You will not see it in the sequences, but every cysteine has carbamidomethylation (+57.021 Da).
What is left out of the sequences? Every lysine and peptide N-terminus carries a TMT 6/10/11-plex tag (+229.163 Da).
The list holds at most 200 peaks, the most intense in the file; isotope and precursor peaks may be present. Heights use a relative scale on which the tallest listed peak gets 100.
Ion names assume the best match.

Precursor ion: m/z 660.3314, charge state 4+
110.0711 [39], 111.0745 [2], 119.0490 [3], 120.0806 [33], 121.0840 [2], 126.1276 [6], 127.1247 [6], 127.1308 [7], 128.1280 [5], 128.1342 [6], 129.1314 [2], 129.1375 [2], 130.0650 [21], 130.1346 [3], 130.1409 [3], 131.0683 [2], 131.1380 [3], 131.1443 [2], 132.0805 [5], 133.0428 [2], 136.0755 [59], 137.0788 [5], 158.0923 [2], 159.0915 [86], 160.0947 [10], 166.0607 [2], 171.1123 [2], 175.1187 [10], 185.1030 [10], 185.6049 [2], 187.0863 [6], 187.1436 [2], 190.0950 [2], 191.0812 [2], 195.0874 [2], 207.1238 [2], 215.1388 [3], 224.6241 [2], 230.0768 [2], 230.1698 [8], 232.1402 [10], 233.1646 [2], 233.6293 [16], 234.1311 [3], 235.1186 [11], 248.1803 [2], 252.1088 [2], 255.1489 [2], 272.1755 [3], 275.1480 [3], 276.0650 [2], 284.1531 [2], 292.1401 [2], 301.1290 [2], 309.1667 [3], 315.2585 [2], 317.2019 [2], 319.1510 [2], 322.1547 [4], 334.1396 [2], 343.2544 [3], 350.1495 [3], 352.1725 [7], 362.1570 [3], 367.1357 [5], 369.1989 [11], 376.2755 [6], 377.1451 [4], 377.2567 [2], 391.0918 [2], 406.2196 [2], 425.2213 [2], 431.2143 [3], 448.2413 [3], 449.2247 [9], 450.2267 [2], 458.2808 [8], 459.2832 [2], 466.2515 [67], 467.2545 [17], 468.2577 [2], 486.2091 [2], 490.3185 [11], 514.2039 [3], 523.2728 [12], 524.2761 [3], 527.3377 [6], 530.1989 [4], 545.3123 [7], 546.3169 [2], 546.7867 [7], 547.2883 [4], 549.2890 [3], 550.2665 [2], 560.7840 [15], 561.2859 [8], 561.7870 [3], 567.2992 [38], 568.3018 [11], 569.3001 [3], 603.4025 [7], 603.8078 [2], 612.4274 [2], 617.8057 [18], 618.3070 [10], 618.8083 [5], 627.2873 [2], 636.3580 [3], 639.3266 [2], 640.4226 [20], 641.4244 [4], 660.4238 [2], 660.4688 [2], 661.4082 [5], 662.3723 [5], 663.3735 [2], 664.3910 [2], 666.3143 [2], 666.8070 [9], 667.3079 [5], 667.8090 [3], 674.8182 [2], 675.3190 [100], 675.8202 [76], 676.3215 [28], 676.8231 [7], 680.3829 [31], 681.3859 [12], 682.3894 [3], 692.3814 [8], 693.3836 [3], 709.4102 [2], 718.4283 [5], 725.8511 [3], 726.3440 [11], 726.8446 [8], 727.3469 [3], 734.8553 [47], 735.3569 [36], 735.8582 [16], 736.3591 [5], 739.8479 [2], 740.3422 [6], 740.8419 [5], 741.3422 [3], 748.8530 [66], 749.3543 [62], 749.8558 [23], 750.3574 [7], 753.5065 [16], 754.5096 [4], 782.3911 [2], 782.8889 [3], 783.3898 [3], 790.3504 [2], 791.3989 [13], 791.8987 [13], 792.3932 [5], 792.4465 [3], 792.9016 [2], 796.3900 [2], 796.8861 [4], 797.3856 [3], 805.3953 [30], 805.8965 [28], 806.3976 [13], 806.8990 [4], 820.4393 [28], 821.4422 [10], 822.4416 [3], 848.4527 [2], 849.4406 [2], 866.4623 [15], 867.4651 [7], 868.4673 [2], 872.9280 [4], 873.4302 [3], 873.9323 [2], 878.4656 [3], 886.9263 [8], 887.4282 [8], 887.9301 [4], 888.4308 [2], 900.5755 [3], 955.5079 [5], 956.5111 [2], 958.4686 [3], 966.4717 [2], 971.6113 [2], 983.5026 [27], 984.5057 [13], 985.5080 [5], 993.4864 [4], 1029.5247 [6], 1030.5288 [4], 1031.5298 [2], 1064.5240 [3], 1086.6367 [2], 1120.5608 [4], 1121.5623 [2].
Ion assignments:
m/z 175.1187: y1 +R
m/z 232.1402: y2 +G
m/z 369.1989: y3 +H
m/z 185.1030: y3^2
m/z 466.2515: y4 +P
m/z 233.6293: y4^2
m/z 567.2992: y5 +T
m/z 284.1531: y5^2
m/z 680.3829: y6 +L
m/z 866.4623: y7 +W
m/z 1029.5247: y8 +Y
m/z 343.2544: b1 +I
m/z 458.2808: b2 +D
m/z 545.3123: b3 +S
m/z 692.3814: b4 +F
m/z 820.4393: b5 +Q
m/z 983.5026: b6 +Y
m/z 1120.5608: b7 +H
m/z 560.7840: b7^2
m/z 617.8057: b8^2 +N
m/z 675.3190: b9^2 +D
m/z 748.8530: b10^2 +F
m/z 805.3953: b11^2 +I
m/z 886.9263: b12^2 +Y
m/z 158.0923: y1-17
m/z 352.1725: y3-17
m/z 448.2413: y4-18
m/z 449.2247: y4-17
m/z 549.2890: y5-18
m/z 275.1480: y5-18^2
m/z 662.3723: y6-18
m/z 848.4527: y7-18
m/z 849.4406: y7-17
m/z 425.2213: y7-17^2
m/z 966.4717: b6-17
m/z 666.3143: b9-18^2
m/z 666.8070: b9-17^2
m/z 739.8479: b10-18^2
m/z 740.3422: b10-17^2
m/z 796.3900: b11-18^2
m/z 796.8861: b11-17^2
m/z 315.2585: a1
m/z 792.4465: a5
m/z 955.5079: a6
m/z 187.1436: int LT-28
m/z 195.0874: int HG
m/z 207.1238: int PH-28
m/z 215.1388: int LT
m/z 230.0768: int ND
m/z 235.1186: int PH
m/z 252.1088: int HN
m/z 292.1401: int PHG
m/z 301.1290: int YH
m/z 322.1547: int YW-28
m/z 350.1495: int YW
m/z 367.1357: int HND
m/z 377.1451: int NDF
m/z 514.2039: int HNDF
m/z 530.1989: int YHND
m/z 110.0711: immonium H
m/z 120.0806: immonium F
m/z 136.0755: immonium Y
m/z 159.0915: immonium W
m/z 230.1698: tag ion
m/z 126.1276: tag reporter
m/z 127.1247: tag reporter
m/z 127.1308: tag reporter
m/z 128.1280: tag reporter
m/z 128.1342: tag reporter
m/z 129.1314: tag reporter
m/z 129.1375: tag reporter
m/z 130.1346: tag reporter
m/z 130.1409: tag reporter
m/z 131.1380: tag reporter
m/z 131.1443: tag reporter
m/z 111.0745: immonium H+i
m/z 121.0840: immonium F+i
m/z 137.0788: immonium Y+i
m/z 160.0947: immonium W+i
m/z 185.6049: y3^2+i
m/z 234.1311: y4^2+i
m/z 450.2267: y4-17+i
m/z 459.2832: b2+i
m/z 467.2545: y4+i
m/z 468.2577: y4+2i
m/z 546.3169: b3+i
m/z 561.2859: b7^2+i
m/z 561.7870: b7^2+2i
m/z 568.3018: y5+i
m/z 569.3001: y5+2i
m/z 618.3070: b8^2+i
m/z 618.8083: b8^2+2i
m/z 663.3735: y6-18+i
m/z 667.3079: b9-17^2+i
m/z 667.8090: b9-17^2+2i
m/z 675.8202: b9^2+i
m/z 676.3215: b9^2+2i
m/z 676.8231: b9^2+3i
m/z 681.3859: y6+i
m/z 682.3894: y6+2i
m/z 693.3836: b4+i
m/z 740.8419: b10-17^2+i
m/z 741.3422: b10-17^2+2i
m/z 749.3543: b10^2+i
m/z 749.8558: b10^2+2i
m/z 750.3574: b10^2+3i
m/z 797.3856: b11-17^2+i
m/z 805.8965: b11^2+i
m/z 806.3976: b11^2+2i
m/z 806.8990: b11^2+3i
m/z 821.4422: b5+i
m/z 822.4416: b5+2i
m/z 867.4651: y7+i
m/z 868.4673: y7+2i
m/z 887.4282: b12^2+i
m/z 887.9301: b12^2+2i
m/z 888.4308: b12^2+3i
m/z 956.5111: a6+i
m/z 984.5057: b6+i
m/z 985.5080: b6+2i
m/z 1030.5288: y8+i
m/z 1031.5298: y8+2i
m/z 1121.5623: b7+i
Top candidate: IDSFQYHNDFIYWLTPHGR (prob. 0.99)
Modified residues: only the fixed ones
Theoretical neutral mass: 2637.2967 Da
Bonds covered: 18 of 18
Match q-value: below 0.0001
Species: Mus musculus
Observed mass: 2637.296 Da
Stretches of unproven order: none

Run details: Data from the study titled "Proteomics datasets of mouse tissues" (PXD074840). The sample analysed here came from Mus musculus. Experimental condition: strain: C57BL/6N; sex: male and female mixed in TMT set. The digesting enzyme was trypsin. Fragment spectra were generated by HCD and measured on Orbitrap Exploris 240.